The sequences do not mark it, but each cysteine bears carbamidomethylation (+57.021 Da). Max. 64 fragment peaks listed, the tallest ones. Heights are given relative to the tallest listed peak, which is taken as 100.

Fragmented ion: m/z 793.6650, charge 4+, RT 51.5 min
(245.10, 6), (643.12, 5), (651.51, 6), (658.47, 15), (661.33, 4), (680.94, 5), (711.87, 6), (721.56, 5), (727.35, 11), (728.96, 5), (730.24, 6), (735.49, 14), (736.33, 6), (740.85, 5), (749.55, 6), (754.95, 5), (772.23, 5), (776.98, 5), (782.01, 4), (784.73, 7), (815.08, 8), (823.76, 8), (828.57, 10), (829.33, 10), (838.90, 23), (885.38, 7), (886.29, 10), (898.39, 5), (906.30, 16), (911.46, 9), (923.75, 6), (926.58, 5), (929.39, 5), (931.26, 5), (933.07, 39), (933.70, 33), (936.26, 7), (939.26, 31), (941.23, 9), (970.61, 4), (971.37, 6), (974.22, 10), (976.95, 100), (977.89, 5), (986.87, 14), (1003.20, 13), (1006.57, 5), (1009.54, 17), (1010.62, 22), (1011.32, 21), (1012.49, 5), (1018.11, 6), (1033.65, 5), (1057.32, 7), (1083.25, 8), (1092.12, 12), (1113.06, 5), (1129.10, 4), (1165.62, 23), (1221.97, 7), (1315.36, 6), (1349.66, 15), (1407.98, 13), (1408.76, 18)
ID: GPPVATT[+79.9663]PPLPPHLSAEETPLFLADSVIPK (50%); else GPPVATTPPLPPHLS[+79.9663]AEETPLFLADSVIPK (25%); else GPPVAT[+79.9663]TPPLPPHLSAEETPLFLADSVIPK (15%); else GPPVATTPPLPPHLSAEET[+79.9663]PLFLADSVIPK (10%)
Protein: Metabotropic glutamate receptor 1 (Grm1, P97772) | Position in protein: 982-1011 | Protein's organism: Mus musculus
Fragment matches under the best match:
658.47 y6
772.23 b15(2+)
898.39 b9
941.23 y26(3+)
974.22 y27(3+) or y28-H3PO4(3+)
986.87 b19(2+) or b20-H3PO4(2+)
1010.62 b11-H3PO4
1011.32 b10
1012.49 b10 M+1
1092.12 b21(2+)
1165.62 b22(2+)
1315.36 b25(2+)
1349.66 b26-H2O(2+)
1407.98 b27(2+)

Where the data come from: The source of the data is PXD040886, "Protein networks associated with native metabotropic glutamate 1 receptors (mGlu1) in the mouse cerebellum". The sample was sourced from Mus musculus. The protease here was trypsin. The instrument was LTQ Orbitrap, and the fragmentation method was CID. Low-resolution MS/MS; allow 0.5 m/z on fragment masses.